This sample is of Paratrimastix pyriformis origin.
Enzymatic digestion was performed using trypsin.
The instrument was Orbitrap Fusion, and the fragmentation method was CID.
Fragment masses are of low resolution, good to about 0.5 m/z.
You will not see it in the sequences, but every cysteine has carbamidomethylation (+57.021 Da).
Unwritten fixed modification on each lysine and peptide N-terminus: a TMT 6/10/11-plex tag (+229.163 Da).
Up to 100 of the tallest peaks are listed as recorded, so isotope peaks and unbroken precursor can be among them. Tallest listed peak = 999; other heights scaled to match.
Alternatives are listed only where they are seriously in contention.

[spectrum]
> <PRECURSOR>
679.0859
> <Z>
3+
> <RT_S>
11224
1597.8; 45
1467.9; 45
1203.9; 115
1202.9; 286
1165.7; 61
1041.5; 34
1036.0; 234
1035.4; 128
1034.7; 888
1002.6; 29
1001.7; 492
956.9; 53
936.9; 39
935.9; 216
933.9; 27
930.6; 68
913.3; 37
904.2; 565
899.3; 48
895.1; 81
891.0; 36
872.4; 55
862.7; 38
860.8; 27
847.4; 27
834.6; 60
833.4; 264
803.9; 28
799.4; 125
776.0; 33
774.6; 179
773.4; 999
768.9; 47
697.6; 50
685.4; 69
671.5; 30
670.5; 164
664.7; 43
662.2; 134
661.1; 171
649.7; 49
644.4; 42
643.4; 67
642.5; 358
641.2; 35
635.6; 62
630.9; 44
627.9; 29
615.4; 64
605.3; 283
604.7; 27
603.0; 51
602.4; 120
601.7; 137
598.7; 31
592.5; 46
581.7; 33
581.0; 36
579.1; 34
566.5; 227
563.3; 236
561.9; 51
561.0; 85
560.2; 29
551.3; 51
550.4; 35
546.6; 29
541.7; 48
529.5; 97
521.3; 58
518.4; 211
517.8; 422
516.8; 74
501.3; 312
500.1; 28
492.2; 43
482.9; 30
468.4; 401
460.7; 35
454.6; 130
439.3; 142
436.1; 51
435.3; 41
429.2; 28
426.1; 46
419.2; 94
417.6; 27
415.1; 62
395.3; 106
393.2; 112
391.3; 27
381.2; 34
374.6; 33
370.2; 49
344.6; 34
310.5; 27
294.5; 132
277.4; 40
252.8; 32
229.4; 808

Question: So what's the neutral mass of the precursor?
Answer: It is 2034.236 Da, since (m/z − 1.00728) × 3 gives that value.

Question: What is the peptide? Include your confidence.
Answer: LSVIPPVVPAPPAEPLPL
Probability correct: 0.99

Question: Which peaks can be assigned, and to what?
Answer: 229.4 (y2+), 439.3 (y4+), 468.4 (b7++), 501.3 (a3+), 529.5 (b3+), 550.4 (y5-H2O+), 566.5 (b9++), 642.5 (b4+), 643.4 (b4+ 13C), 799.4 (b14++), 833.4 (y8+), 895.1 (b16-H2O++), 904.2 (b16++), 1001.7 (y10+), 1002.6 (y10+ 13C), 1034.7 (b8+), 1202.9 (b10+), 1203.9 (b10+ 13C), 1467.9 (b13+)

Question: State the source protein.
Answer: HECT E3 ubiquitin ligase (PAPYR_11101, A0ABQ8U8Q8), residues 889 to 906 (shared; other genes: 1).

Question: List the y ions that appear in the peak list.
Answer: y2, y4, y8 and y10.

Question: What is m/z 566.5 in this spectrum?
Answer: What appears at m/z 566.5 is b9++, namely the first 9 residues (LSVIPPVVP), charge 2+.

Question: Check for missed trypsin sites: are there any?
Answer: No, none.